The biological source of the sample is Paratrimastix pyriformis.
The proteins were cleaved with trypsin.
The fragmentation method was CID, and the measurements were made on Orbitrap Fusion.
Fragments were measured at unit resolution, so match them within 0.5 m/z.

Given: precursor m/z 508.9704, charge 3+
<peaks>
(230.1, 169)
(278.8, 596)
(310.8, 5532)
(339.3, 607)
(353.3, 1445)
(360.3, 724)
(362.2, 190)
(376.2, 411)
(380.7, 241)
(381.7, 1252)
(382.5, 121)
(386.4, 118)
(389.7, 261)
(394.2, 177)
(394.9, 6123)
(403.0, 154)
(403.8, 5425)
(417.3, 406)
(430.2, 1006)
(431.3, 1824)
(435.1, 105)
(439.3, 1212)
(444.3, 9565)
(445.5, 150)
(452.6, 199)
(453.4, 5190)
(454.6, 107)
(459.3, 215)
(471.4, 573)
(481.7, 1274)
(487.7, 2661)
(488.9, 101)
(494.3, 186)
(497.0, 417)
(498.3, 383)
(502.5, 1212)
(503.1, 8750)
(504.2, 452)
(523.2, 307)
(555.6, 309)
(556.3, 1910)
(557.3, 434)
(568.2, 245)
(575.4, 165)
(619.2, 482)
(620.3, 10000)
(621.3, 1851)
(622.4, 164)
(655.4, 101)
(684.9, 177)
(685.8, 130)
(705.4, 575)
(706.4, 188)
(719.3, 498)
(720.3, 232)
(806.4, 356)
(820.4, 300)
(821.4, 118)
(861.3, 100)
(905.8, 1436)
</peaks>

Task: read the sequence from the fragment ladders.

At charge 3+, a precursor m/z of 508.9704 gives a neutral mass of 1523.889 Da.

y series | from C-terminus | start H2O + H+ (19.018):
y1 376.2: +357.2 = K(+229.16)
y2 523.2: +147.0 = possibly F, or M(+15.99)
y3 620.3: +97.1 = P
y4 719.3: +99.0 = V
y5 820.4: +101.1 = T
Between the last y ion and the whole peptide (MH+): 704.5 = a gap, left open

The b ladder begins at 1.007 (a proton) and is read from the N-terminus:
b ion 471.4: +470.4 = possibly L/I + Q, after taking off the terminal +229.16
b ion 568.2: +96.8 = P
b ion 705.4: +137.2 = H
b ion 806.4: +101.0 = T

Reading, N- to C-terminus: (470.4 Da)PHTVP(147.0 Da)K(tmt) (unresolved stretches are given as masses).

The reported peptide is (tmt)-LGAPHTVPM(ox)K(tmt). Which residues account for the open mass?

470.4: (tmt)-LGA, 470.306 by calculation
147.0: M(ox), 147.035 by calculation
Its calculated mass is 1523.890 Da, and the precursor gives 1523.889.

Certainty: 99%
Interpreted peaks:
y3²⁺ 310.8
b5²⁺ 353.3
y4²⁺ 360.3
y1 376.2
y9³⁺ or b6-H2O²⁺ 394.9
b6²⁺ 403.8
b7-H2O²⁺ 444.3
b7²⁺ 453.4
b3 471.4
p-H2O³⁺ 503.1
y2 523.2
b4 568.2
y3 620.3
y3 13C 621.3
b5 705.4
b5 13C 706.4
y4 719.3
y4 13C 720.3
b6 806.4
y5 820.4
y5 13C 821.4